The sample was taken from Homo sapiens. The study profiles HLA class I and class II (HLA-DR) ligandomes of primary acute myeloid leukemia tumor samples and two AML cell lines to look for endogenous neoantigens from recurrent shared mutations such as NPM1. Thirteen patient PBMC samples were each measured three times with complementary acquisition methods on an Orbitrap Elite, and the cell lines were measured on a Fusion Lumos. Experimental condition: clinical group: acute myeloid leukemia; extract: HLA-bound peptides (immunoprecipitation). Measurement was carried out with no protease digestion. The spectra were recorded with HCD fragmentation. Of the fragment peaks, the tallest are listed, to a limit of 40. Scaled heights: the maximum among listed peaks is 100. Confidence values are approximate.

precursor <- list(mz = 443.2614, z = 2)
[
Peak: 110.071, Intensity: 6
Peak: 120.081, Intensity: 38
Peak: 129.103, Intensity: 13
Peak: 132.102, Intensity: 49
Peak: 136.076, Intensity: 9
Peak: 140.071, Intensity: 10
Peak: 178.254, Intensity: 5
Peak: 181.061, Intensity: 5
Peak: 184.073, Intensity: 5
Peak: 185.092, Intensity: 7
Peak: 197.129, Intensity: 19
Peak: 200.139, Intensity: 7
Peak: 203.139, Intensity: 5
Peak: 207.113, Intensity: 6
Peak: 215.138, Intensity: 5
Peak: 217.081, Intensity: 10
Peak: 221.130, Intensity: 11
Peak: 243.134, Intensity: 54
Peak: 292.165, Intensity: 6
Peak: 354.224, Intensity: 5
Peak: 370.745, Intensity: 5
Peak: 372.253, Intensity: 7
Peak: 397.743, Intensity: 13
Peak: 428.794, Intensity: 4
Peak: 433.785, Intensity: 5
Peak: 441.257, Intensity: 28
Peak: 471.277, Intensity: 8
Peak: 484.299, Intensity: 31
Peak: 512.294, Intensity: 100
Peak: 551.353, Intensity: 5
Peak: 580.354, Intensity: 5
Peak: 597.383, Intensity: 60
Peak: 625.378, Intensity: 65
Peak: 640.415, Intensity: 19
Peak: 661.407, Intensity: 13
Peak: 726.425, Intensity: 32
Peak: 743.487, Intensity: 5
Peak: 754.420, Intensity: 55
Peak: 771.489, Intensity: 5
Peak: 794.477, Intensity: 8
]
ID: RVGQALEL, probability 90%
Calculated mass: 884.5080 Da
Explained intensity: 65%
Backbone bonds with an ion: 4 of 7
Species: Homo sapiens
Observed mass: 884.508 Da
Residues whose order the peaks leave open: R1-Q4
Ion assignments: 512.294 is b(5), 625.378 is b(6), 597.383 is a(6), 754.420 is b(7), 243.134 is y(2)-H2O, 132.102 is y(1), 726.425 is a(7), 484.299 is a(5), 441.257 is b(4), 221.130 is b(4)^2+